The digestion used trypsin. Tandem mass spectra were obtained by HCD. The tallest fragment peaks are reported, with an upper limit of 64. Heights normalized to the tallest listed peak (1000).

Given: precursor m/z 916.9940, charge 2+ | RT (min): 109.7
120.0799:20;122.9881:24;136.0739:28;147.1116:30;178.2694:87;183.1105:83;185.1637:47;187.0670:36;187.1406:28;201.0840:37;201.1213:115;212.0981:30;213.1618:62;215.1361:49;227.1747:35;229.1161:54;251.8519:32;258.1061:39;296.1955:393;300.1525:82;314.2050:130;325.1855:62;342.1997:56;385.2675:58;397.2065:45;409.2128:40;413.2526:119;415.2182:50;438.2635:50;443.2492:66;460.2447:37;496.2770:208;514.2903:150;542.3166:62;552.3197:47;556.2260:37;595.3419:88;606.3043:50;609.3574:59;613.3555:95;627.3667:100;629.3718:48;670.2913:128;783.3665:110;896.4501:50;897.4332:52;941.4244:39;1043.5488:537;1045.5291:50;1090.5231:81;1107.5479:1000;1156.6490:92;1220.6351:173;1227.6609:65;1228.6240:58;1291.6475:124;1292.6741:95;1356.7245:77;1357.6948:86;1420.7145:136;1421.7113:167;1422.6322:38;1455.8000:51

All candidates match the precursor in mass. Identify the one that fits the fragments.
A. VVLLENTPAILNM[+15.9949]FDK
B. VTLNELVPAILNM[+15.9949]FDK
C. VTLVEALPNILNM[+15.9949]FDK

Choose C, VTLVEALPNILNM[+15.9949]FDK.

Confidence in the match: 99%
Identified fragments:
1107.5479  y9
1043.5488  y9-64
296.1955  b3-18
1220.6351  y10
1421.7113  y12 iso1
1420.7145  y12
314.2050  b3
670.2913  y5
1291.6475  y11
201.1213  b2
783.3665  y6
613.3555  b6
595.3419  b6-18
183.1105  b2-18
300.1525  internal-VEA
1090.5231  y9-17
443.2492  internal-TLVE
1227.6609  y11-64
325.1855  internal-LPN
542.3166  b5
342.1997  internal-LVE
229.1161  internal-VE
896.4501  y7
215.1361  internal-TL
409.2128  y3
227.1747  internal-IL
147.1116  y1
120.0799  Imm-F